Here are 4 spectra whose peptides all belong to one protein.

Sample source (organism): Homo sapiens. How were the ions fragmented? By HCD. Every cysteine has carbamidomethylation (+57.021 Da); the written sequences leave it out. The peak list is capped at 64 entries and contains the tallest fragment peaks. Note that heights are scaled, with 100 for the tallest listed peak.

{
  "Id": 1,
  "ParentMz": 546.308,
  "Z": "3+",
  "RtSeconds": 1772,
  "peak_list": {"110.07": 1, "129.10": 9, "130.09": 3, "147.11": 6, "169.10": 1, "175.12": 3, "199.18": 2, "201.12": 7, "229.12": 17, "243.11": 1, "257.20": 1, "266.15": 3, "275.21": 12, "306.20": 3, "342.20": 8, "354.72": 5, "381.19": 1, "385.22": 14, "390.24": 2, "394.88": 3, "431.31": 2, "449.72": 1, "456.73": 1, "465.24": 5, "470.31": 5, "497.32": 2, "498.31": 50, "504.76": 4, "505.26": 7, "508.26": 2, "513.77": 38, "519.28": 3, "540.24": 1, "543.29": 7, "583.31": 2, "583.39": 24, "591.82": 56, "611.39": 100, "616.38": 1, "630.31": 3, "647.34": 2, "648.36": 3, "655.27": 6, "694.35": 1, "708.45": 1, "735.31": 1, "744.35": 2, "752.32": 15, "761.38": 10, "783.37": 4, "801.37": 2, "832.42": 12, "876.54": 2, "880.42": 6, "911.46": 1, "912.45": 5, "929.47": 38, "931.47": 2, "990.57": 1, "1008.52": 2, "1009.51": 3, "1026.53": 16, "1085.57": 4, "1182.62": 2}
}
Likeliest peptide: RVEILPPANQEDKK (confidence 99%)
What each peak is:
129.10 → y1-H2O
130.09 → y1-NH3
147.11 → y1
169.10 → internal PA
201.12 → internal VE-CO
229.12 → internal VE
243.11 → internal NQ
257.20 → y2-H2O
266.15 → internal PPA
275.21 → y2
306.20 → b5 2+
342.20 → internal VEI
354.72 → b6 2+
381.19 → y6 2+
385.22 → b3
390.24 → y3
456.73 → y8-NH3 2+
465.24 → y8 2+
470.31 → a4
498.31 → b4
504.76 → y9-H2O 2+
505.26 → y9-NH3 2+
508.26 → internal PPANQ
513.77 → y9 2+
519.28 → y4
583.39 → a5
611.39 → b5
630.31 → y5-NH3
647.34 → y5
655.27 → internal PANQED
708.45 → b6
744.35 → y6-NH3
761.38 → y6
832.42 → y7
876.54 → b8
911.46 → y8-H2O
912.45 → y8-NH3
929.47 → y8
1008.52 → y9-H2O
1026.53 → y9

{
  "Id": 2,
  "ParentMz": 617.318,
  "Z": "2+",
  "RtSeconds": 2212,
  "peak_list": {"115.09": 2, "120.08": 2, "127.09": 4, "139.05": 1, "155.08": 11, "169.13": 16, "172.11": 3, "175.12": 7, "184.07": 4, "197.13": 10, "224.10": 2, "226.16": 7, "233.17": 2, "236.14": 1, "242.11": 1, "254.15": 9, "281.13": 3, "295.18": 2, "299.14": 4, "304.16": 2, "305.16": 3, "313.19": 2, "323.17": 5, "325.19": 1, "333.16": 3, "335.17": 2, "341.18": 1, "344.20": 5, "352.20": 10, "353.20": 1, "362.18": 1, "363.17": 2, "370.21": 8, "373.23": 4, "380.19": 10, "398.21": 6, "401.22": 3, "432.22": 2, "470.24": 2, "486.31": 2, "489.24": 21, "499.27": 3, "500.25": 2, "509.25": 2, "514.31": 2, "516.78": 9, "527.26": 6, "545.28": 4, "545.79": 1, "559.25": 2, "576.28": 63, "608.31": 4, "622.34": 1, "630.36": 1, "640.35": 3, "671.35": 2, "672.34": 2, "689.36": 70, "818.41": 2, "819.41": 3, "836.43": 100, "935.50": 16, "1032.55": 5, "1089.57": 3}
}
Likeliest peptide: GSGPVFLSGQER (confidence 99%)
What each peak is:
120.08 → immonium F
127.09 → internal GP-CO
155.08 → internal GP
169.13 → internal PV-CO
175.12 → y1
184.07 → b3-H2O
197.13 → internal PV
224.10 → internal SGP-H2O
242.11 → internal SGP
254.15 → internal GPV
281.13 → b4-H2O
299.14 → b4
304.16 → y2
341.18 → internal SGPV
344.20 → internal PVF
370.21 → a5
380.19 → b5-H2O
398.21 → b5
401.22 → internal GPVF
432.22 → y3
489.24 → y4
516.78 → y9 2+
527.26 → b6-H2O
545.28 → b6
559.25 → y5-NH3
576.28 → y5
608.31 → prec-H2O 2+
640.35 → b7-H2O
671.35 → y6-H2O
672.34 → y6-NH3
689.36 → y6
818.41 → y7-H2O
836.43 → y7
935.50 → y8
1032.55 → y9
1089.57 → y10

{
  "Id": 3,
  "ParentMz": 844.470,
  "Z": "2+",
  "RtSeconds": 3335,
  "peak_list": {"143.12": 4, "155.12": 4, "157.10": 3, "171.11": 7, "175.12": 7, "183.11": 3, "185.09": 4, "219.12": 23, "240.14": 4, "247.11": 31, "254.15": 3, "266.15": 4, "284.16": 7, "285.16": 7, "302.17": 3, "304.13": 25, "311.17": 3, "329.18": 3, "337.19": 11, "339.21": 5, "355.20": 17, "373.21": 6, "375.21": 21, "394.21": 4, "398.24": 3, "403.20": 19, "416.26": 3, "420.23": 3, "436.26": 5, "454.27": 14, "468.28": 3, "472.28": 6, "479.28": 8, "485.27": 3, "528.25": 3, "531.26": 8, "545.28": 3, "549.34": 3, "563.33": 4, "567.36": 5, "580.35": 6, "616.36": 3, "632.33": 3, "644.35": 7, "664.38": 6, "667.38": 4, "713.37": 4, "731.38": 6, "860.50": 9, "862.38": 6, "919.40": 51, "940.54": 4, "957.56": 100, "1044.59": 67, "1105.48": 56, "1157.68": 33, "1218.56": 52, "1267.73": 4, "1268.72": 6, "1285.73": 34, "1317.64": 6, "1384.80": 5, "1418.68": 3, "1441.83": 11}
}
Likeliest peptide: M[+15.9949]VGVQLSPPVTFQLR (confidence 99%)
What each peak is:
157.10 → internal VG
175.12 → y1
183.11 → b2-CH4SO
185.09 → internal SP
219.12 → a2
240.14 → b3-CH4SO
247.11 → b2
285.16 → internal GVQ
304.13 → b3
311.17 → internal QLS-H2O
329.18 → internal QLS
339.21 → b4-CH4SO
375.21 → a4
398.24 → internal GVQL
403.20 → b4
416.26 → y3
479.28 → y8 2+
531.26 → b5
563.33 → y4
580.35 → b6-CH4SO
616.36 → a6
644.35 → b6
664.38 → y5
667.38 → b7-CH4SO
713.37 → b7-H2O
731.38 → b7
860.50 → y7
940.54 → y8-NH3
957.56 → y8
1044.59 → y9
1157.68 → y10
1267.73 → y11-H2O
1268.72 → y11-H2O isotope
1285.73 → y11
1384.80 → y12
1441.83 → y13

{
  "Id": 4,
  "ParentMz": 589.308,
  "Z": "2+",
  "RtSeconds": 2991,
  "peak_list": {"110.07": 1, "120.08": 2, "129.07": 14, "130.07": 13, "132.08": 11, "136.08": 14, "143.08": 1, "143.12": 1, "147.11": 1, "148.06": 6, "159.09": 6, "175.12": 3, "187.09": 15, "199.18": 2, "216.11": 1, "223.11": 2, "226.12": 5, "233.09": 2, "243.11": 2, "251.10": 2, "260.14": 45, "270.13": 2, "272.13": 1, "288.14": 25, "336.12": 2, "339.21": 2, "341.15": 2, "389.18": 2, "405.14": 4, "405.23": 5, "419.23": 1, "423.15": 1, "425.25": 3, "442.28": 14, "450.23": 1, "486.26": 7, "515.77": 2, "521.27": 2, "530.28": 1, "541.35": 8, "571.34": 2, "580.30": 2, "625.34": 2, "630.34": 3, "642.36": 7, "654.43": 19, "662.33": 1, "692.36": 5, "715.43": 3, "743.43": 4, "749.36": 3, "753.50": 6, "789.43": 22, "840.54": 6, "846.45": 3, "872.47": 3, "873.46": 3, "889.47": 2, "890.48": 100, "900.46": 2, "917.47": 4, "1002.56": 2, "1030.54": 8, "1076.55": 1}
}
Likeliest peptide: TWTFRPQLE (confidence 99%)
What each peak is:
120.08 → immonium F
148.06 → y1
159.09 → immonium W
226.12 → internal PQ
260.14 → a2
270.13 → b2-H2O
288.14 → b2
339.21 → internal PQL
389.18 → b3
405.23 → internal TFR
450.23 → b7-H2O 2+
486.26 → y4
580.30 → prec-H2O 2+
625.34 → y5-NH3
642.36 → y5
692.36 → b5
789.43 → y6
872.47 → y7-H2O
873.46 → y7-NH3
889.47 → a7
890.48 → y7
917.47 → b7
1076.55 → y8

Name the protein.
Nucleoplasmin-2 (NPM2, Q86SE8).

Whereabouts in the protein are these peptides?
TWTFRPQLE (29-37), RVEILPPANQEDKK (61-74), MVGVQLSPPVTFQLR (93-107), GSGPVFLSGQER (109-120).

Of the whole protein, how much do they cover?
The coverage comes to 50 of 214 residues, or 23%.